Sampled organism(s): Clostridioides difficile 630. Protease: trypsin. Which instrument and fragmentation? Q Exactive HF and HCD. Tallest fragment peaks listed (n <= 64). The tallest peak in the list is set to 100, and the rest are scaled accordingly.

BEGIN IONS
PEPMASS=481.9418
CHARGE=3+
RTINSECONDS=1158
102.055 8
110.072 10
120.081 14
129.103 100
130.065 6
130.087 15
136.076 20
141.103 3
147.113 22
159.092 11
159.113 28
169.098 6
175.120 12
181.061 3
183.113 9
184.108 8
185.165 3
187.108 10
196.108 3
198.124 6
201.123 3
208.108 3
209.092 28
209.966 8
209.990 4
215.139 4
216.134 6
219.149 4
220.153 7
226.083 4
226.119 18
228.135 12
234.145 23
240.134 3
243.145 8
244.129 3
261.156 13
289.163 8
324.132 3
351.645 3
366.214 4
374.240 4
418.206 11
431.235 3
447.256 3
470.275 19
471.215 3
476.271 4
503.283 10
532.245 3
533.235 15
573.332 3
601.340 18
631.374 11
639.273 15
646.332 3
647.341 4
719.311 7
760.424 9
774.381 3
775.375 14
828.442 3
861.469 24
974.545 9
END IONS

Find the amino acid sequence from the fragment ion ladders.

The precursor sits at m/z 481.9418 with charge 3+, so the neutral mass is 1442.804 Da.

y ions, from the C-terminus, starting at water plus a proton (19.018):
y1 147.113: +128.095 = K
y2 261.156: +114.043 = N
y3 374.240: +113.084 = L/I
y4 503.283: +129.043 = E
y5 631.374: +128.091 = K
y6 760.424: +129.050 = E
y7 861.469: +101.045 = T
y8 974.545: +113.076 = L/I
Remainder from the last y ion to MH+: 469.27 = a stretch of undetermined residues

The b series is read from the N-terminus and starts from a proton (1.007):
b2 243.145: +242.138 = a gap (could be E + L/I, or K + N, in either order)
b 470.275: +227.130 = a gap (could be A + R, or L/I + N, or Q + V, in either order)

Together the steps give [gap 242.138][gap 227.130]LTEKELNK, with each open stretch written as its mass. L stands for leucine or isoleucine, which have the same mass.

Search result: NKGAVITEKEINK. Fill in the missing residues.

The gap of 242.138 is NK, calculated 242.138.
The gap of 227.130 is GAV, calculated 227.127.
Whole peptide: calculated 1442.809 Da, measured 1442.804.

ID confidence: very high
Peak assignments: 102.055: imm. E, 129.103: y1-H2O, 130.087: y1-NH3, 147.113: y1, 226.119: b2-NH3, 228.135: internal GAV, 243.145: b2, 244.129: y2-NH3, 261.156: y2, 374.240: y3, 431.235: y7++, 470.275: b5, 476.271: prec-NH3+++, 503.283: y4, 601.340: y11++, 631.374: y5, 760.424: y6, 861.469: y7, 974.545: y8